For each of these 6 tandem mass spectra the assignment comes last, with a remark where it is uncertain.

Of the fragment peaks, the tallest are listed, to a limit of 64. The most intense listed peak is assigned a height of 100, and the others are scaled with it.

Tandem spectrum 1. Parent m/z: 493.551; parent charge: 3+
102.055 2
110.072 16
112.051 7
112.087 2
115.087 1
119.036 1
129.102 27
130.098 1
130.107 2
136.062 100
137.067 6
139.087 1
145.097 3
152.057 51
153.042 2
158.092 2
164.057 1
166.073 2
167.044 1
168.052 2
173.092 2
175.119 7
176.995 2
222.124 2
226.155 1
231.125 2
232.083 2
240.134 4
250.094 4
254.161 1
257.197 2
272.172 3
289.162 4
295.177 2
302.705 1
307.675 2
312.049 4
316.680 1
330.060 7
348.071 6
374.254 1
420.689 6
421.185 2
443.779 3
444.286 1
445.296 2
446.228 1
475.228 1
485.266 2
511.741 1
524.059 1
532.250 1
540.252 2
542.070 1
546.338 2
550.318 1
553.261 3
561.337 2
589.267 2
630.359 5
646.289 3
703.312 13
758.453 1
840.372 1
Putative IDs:
#1 EKTS[Phospho]IHGGGGGEGGR (prob. 95%)
Matched intensity: 19%
Annotated peaks:
102.055 2 a_1
110.072 16 H immonium
112.051 7 ?
112.087 2 R-NH3 immonium
115.087 1 ?
119.036 1 ?
129.102 27 ?
130.098 1 ?
130.107 2 ?
136.062 100 ?
137.067 6 ?
139.087 1 ?
145.097 3 ?
152.057 51 ?
153.042 2 ?
158.092 2 y_1-NH3
164.057 1 ?
166.073 2 ?
167.044 1 ?
168.052 2 ?
173.092 2 ?
175.119 7 y_1
176.995 2 ?
222.124 2 ?
226.155 1 ?
231.125 2 ?
232.083 2 ?
240.134 4 b_2-H2O
250.094 4 ?
254.161 1 ?
257.197 2 ?
272.172 3 ?
289.162 4 y_3
295.177 2 ?
302.705 1 ?
307.675 2 ?
312.049 4 ?
316.680 1 ?
330.060 7 ?
348.071 6 ?
374.254 1 ?
420.689 6 y_10++
421.185 2 ?
443.779 3 ?
444.286 1 ?
445.296 2 ?
446.228 1 ?
475.228 1 y_5
485.266 2 ?
511.741 1 y_12-H3PO4++
524.059 1 ?
532.250 1 y_6
540.252 2 ?
542.070 1 ?
546.338 2 ?
550.318 1 ?
553.261 3 ?
561.337 2 ?
589.267 2 y_7
630.359 5 ?
646.289 3 y_8
703.312 13 y_9
758.453 1 ?
840.372 1 y_10

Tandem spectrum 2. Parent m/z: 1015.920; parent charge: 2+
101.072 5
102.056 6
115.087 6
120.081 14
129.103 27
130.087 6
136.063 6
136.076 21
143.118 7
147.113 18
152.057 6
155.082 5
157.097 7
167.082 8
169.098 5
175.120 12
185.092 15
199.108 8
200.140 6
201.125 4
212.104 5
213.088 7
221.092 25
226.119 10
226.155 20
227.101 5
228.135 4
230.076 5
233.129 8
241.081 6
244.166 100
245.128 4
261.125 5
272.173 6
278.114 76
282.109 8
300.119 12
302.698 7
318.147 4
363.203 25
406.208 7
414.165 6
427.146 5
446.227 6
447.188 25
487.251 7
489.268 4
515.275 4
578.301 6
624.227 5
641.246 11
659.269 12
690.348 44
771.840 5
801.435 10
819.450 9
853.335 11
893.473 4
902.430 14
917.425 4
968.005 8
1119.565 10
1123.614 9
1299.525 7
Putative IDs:
#1 YGGLPSDNGST[Phospho]PDPFSDPK (prob. 45%)
#2 YGGLPSDNGS[Phospho]TPDPFSDPK (prob. 25%)
#3 YGGLPS[Phospho]DNGSTPDPFSDPK (prob. 20%)
Too few site-determining ions to place the modification firmly.
Annotated peaks (best match):
101.072 5 ?
102.056 6 ?
115.087 6 ?
120.081 14 F immonium
129.103 27 y_1-H2O
130.087 6 y_1-NH3
136.063 6 ?
136.076 21 Y immonium
143.118 7 ?
147.113 18 y_1
152.057 6 ?
155.082 5 ?
157.097 7 PS-CO internal
167.082 8 PS-H2O internal
169.098 5 ?
175.120 12 ?
185.092 15 PS internal
199.108 8 ?
200.140 6 ?
201.125 4 ?
212.104 5 ?
213.088 7 PD internal
221.092 25 b_2
226.119 10 ?
226.155 20 y_2-H2O
227.101 5 ?
228.135 4 GGL internal
230.076 5 DN internal
233.129 8 ?
241.081 6 ?
244.166 100 y_2
245.128 4 PF internal
261.125 5 ?
272.173 6 ?
278.114 76 b_3
282.109 8 PSD-H2O internal
300.119 12 PSD internal
302.698 7 ?
318.147 4 ?
363.203 25 ?
406.208 7 ?
414.165 6 PSDN internal
427.146 5 ?
446.227 6 y_4
447.188 25 DPFS internal
487.251 7 ?
489.268 4 ?
515.275 4 ?
578.301 6 ?
624.227 5 ?
641.246 11 ?
659.269 12 PDPFSD internal
690.348 44 y_6
771.840 5 y_15-H3PO4++
801.435 10 ?
819.450 9 ?
853.335 11 ?
893.473 4 ?
902.430 14 y_8
917.425 4 ?
968.005 8 ?
1119.565 10 ?
1123.614 9 ?
1299.525 7 ?

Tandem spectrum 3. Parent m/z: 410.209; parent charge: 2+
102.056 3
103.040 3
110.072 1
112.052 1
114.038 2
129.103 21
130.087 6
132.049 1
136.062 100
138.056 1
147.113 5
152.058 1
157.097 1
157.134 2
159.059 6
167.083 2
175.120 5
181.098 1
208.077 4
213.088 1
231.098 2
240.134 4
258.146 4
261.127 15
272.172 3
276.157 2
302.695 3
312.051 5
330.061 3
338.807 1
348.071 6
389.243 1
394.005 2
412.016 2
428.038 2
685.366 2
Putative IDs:
#1 TAEELEK (prob. 85%)
Matched intensity: 19%
Annotated peaks:
102.056 3 E immonium
103.040 3 ?
110.072 1 ?
112.052 1 ?
114.038 2 ?
129.103 21 y_1-H2O
130.087 6 y_1-NH3
132.049 1 ?
136.062 100 ?
138.056 1 ?
147.113 5 y_1
152.058 1 ?
157.097 1 ?
157.134 2 ?
159.059 6 ?
167.083 2 ?
175.120 5 ?
181.098 1 ?
208.077 4 ?
213.088 1 ?
231.098 2 ?
240.134 4 ?
258.146 4 y_2-H2O
261.127 15 ?
272.172 3 ?
276.157 2 y_2
302.695 3 ?
312.051 5 ?
330.061 3 ?
338.807 1 ?
348.071 6 ?
389.243 1 y_3
394.005 2 ?
412.016 2 ?
428.038 2 ?
685.366 2 ?

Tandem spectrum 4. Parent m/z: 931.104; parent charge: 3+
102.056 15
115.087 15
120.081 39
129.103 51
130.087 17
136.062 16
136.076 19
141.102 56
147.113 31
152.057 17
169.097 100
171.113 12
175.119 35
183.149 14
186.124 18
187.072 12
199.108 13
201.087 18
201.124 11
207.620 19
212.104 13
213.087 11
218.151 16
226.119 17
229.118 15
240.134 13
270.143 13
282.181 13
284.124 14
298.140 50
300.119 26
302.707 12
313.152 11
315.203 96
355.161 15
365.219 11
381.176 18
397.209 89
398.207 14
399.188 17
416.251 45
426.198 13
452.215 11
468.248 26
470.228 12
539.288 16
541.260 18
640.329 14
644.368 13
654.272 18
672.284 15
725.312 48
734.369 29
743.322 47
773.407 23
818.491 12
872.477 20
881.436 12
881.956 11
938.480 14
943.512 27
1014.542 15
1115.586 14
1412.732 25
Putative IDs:
#1 AASTEET[Phospho]APALDAAPAETAAVEEVTPAK (prob. 60%)
#2 AAS[Phospho]TEETAPALDAAPAETAAVEEVTPAK (prob. 20%)
#3 AAST[Phospho]EETAPALDAAPAETAAVEEVTPAK (prob. 10%)
Too few site-determining ions to place the modification firmly.
Annotated peaks (best match):
102.056 15 E immonium
115.087 15 a_2
120.081 39 ?
129.103 51 y_1-H2O
130.087 17 y_1-NH3
136.062 16 ?
136.076 19 ?
141.102 56 ?
147.113 31 y_1
152.057 17 ?
169.097 100 ?
171.113 12 ?
175.119 35 ?
183.149 14 ?
186.124 18 ?
187.072 12 ?
199.108 13 ?
201.087 18 ?
201.124 11 y_2-NH3
207.620 19 ?
212.104 13 b_3-H2O
213.087 11 ?
218.151 16 y_2
226.119 17 ?
229.118 15 ?
240.134 13 APA internal
270.143 13 TPA internal
282.181 13 PAL internal
284.124 14 ?
298.140 50 PAE internal
300.119 26 ?
302.707 12 ?
313.152 11 b_4-H2O
315.203 96 y_3
355.161 15 DAAP internal
365.219 11 ?
381.176 18 ?
397.209 89 PALD internal
398.207 14 ?
399.188 17 PAET internal
416.251 45 y_4
426.198 13 ?
452.215 11 ?
468.248 26 PALDA internal
470.228 12 PAETA internal
539.288 16 PALDAA internal
541.260 18 PAETAA internal
640.329 14 ?
644.368 13 y_6
654.272 18 ?
672.284 15 b_7-H3PO4
725.312 48 ?
734.369 29 ?
743.322 47 b_8-H3PO4
773.407 23 y_7
818.491 12 ?
872.477 20 y_8
881.436 12 ?
881.956 11 ?
938.480 14 ?
943.512 27 y_9
1014.542 15 y_10
1115.586 14 y_11
1412.732 25 y_14

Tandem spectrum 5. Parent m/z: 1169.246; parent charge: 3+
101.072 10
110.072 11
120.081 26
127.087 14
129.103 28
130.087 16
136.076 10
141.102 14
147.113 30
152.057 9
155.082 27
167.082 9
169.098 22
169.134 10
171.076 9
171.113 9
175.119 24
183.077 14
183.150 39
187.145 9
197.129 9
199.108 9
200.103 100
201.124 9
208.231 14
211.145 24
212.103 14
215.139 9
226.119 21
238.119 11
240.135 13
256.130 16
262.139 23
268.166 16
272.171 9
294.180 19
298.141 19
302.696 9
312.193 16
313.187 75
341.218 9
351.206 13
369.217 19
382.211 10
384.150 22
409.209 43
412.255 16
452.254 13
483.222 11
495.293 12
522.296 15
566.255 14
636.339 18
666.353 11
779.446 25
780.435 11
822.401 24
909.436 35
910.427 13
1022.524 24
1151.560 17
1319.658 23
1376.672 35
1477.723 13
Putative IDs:
#1 AQLVGAGS[Phospho]LPNGDVTLSTGPLTGPAELSGENIFDK (prob. 35%)
#2 AQLVGAGSLPNGDVTLS[Phospho]TGPLTGPAELSGENIFDK (prob. 25%)
#3 AQLVGAGSLPNGDVT[Phospho]LSTGPLTGPAELSGENIFDK (prob. 20%)
#4 AQLVGAGSLPNGDVTLST[Phospho]GPLTGPAELSGENIFDK (prob. 15%)
Too few site-determining ions to place the modification firmly.
Annotated peaks (best match):
101.072 10 Q immonium
110.072 11 ?
120.081 26 F immonium
127.087 14 GP-CO internal
129.103 28 y_1-H2O
130.087 16 y_1-NH3
136.076 10 ?
141.102 14 PA-CO internal
147.113 30 y_1
152.057 9 ?
155.082 27 GP internal
167.082 9 ?
169.098 22 PA internal
169.134 10 ?
171.076 9 ?
171.113 9 ?
175.119 24 ?
183.077 14 b_2-NH3
183.150 39 LP-CO internal
187.145 9 TL-CO internal
197.129 9 TL-H2O internal
199.108 9 ?
200.103 100 b_2
201.124 9 VT internal
208.231 14 ?
211.145 24 LP internal
212.103 14 PN internal
215.139 9 TL internal
226.119 21 GPA internal
238.119 11 TGP-H2O internal
240.135 13 ?
256.130 16 TGP internal
262.139 23 y_2
268.166 16 GPL internal
272.171 9 ?
294.180 19 PLT-H2O internal
298.141 19 PAE internal
302.696 9 ?
312.193 16 PLT internal
313.187 75 b_3
341.218 9 QLV internal
351.206 13 ?
369.217 19 TGPL internal
382.211 10 LPNG internal
384.150 22 PNGD internal
409.209 43 y_3
412.255 16 b_4
452.254 13 b_5-NH3
483.222 11 PNGDV internal
495.293 12 ?
522.296 15 y_4
566.255 14 ?
636.339 18 y_5
666.353 11 b_8-H3PO4
779.446 25 b_9-H3PO4
780.435 11 ?
822.401 24 y_7
909.436 35 y_8
910.427 13 ?
1022.524 24 y_9
1151.560 17 y_10
1319.658 23 y_12
1376.672 35 y_13
1477.723 13 y_14

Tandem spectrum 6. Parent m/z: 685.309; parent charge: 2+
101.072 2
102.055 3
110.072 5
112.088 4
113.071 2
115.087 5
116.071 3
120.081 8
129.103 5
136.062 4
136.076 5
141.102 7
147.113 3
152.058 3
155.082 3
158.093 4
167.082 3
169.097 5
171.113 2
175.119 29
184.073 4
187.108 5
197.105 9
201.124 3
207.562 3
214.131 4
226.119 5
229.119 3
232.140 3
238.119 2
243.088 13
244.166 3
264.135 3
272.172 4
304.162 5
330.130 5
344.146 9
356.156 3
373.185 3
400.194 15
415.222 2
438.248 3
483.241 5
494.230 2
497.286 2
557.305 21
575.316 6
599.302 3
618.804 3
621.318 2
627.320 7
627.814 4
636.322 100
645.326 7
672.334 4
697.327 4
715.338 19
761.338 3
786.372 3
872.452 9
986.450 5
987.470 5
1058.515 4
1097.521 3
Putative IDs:
#1 GRADSLDALS[Phospho]ER (prob. 99%)
Matched intensity: 59%
Annotated peaks:
101.072 2 ?
102.055 3 E immonium
110.072 5 ?
112.088 4 R-NH3 immonium
113.071 2 ?
115.087 5 ?
116.071 3 ?
120.081 8 ?
129.103 5 ?
136.062 4 ?
136.076 5 ?
141.102 7 ?
147.113 3 ?
152.058 3 ?
155.082 3 ?
158.093 4 y_1-NH3
167.082 3 ?
169.097 5 ?
171.113 2 ?
175.119 29 y_1
184.073 4 ?
187.108 5 ?
197.105 9 b_2-NH3
201.124 3 SL internal
207.562 3 ?
214.131 4 b_2
226.119 5 ?
229.119 3 LD internal
232.140 3 ?
238.119 2 ?
243.088 13 ?
244.166 3 ?
264.135 3 ?
272.172 4 ?
304.162 5 y_2
330.130 5 ?
344.146 9 ?
356.156 3 ?
373.185 3 y_3-H3PO4
400.194 15 b_4
415.222 2 ?
438.248 3 ?
483.241 5 ?
494.230 2 ?
497.286 2 ?
557.305 21 y_5-H3PO4
575.316 6 ?
599.302 3 ?
618.804 3 ?
621.318 2 ?
627.320 7 ?
627.814 4 ?
636.322 100 p-H3PO4++
645.326 7 ?
672.334 4 y_6-H3PO4
697.327 4 b_7-H2O
715.338 19 b_7
761.338 3 ?
786.372 3 b_8
872.452 9 y_8-H3PO4
986.450 5 ?
987.470 5 y_9-H3PO4
1058.515 4 y_10-H3PO4
1097.521 3 b_11-H3PO4

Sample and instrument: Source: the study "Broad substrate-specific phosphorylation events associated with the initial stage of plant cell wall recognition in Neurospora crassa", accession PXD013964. Taxonomy: Neurospora crassa. The peptides come from proteins digested with trypsin. Tandem mass spectra were obtained on Q Exactive.